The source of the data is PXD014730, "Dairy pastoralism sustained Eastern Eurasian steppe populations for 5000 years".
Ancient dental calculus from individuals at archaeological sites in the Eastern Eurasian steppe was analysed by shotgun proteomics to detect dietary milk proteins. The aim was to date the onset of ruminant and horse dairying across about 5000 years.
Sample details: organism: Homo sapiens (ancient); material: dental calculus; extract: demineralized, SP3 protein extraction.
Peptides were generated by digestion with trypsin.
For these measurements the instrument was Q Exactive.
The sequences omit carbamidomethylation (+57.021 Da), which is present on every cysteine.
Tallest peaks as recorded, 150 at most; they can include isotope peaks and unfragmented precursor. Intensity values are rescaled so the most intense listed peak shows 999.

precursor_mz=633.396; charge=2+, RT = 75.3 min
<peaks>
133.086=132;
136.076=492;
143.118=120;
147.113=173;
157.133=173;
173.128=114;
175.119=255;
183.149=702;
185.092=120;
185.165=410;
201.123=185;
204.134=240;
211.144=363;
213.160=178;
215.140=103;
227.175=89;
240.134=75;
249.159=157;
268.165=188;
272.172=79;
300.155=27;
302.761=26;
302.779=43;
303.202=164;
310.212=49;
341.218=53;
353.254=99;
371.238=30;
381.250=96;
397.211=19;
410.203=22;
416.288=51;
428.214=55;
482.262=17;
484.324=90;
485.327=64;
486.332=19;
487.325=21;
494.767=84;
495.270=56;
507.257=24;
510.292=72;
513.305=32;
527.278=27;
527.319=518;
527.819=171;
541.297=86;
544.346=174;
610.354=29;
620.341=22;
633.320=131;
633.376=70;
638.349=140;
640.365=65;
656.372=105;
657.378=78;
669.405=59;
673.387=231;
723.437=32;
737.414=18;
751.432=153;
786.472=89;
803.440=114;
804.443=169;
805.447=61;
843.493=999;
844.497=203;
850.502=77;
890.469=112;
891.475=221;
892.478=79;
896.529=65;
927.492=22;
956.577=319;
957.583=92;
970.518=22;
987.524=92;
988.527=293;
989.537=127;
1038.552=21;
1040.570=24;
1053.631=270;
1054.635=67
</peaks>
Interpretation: LVPLGLEGAIVGK
Estimated probability: 0.99
Molecular formula: C59H104N14O16 | Matched intensity: 54% | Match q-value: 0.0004 | Residues the ladder does not order: L1-V2
What each peak is: 147.11 y1; 183.15 PL-CO internal; 185.17 a2; 204.13 y2; 211.14 PL internal; 213.16 b2; 268.17 PLG internal; 300.16 GLE internal; 303.20 y3; 310.21 b3; 341.22 GAIV internal; 381.25 PLGL internal; 416.29 y4; 487.33 y5; 510.29 PLGLE internal; 527.32 y11^2; 527.82 y11^2 isotope; 544.35 y6; 673.39 y7; 786.47 y8; 843.49 y9; 844.50 y9 isotope; 850.50 b9; 956.58 y10; 957.58 y10 isotope; 1053.63 y11; 1054.64 y11 isotope